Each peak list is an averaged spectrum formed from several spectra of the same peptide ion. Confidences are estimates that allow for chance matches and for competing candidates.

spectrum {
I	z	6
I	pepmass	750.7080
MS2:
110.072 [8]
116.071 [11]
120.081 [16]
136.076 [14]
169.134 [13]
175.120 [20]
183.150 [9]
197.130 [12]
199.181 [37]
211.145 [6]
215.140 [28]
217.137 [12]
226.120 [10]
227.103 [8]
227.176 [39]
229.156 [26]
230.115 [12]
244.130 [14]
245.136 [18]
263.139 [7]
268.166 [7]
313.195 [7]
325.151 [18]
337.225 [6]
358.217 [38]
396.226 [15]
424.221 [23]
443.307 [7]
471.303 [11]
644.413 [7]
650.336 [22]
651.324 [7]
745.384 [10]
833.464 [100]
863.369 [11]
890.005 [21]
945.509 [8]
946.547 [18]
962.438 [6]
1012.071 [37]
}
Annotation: Imm-H 110.072, Imm-F 120.081, Imm-Y 136.076, y1 175.120, y6 745.384, b8 863.369, y8 945.509, b9 962.438
Plausible peptides:
  GGTAHFEYVAGGASNGLAHVAQDSEIPVAFGVLTTESIEQAIER - 0.60

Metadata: Source species: Escherichia coli. Fragmented by HCD.